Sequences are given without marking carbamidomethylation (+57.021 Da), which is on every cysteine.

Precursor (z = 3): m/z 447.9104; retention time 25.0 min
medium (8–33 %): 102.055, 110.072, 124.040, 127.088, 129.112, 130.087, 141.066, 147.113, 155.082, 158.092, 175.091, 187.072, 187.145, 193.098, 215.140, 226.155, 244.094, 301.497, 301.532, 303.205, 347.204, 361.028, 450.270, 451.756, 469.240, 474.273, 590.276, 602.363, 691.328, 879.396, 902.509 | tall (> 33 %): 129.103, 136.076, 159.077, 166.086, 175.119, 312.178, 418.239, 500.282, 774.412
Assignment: GEGVPKGDALATAR, 99%
Elemental formula: C56H96N18O20 | Theoretical neutral mass: 1340.7048 Da | Bond coverage: 9 of 13 | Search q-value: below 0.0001 | Residues the ladder does not order: G1-E2, G7-D8, A9-L10, T12-A13
Fragment ions: Imm-E = 102.055, y1-NH3+ = 158.092, a2+ = 159.077, y1+ = 175.119, b2+ = 187.072, b3+ = 244.094, y3+ = 347.204, y4+ = 418.239, y9++ = 451.756, internal PKGDA = 469.240, y10++ = 500.282, y6+ = 602.363, y8+ = 774.412, y9+ = 902.509

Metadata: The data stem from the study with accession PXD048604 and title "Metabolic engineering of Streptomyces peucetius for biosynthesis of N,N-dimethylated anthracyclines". The material is from Streptomyces peucetius subsp. caesius. Protease for the digest: trypsin. Instrument: Q Exactive HF, HCD.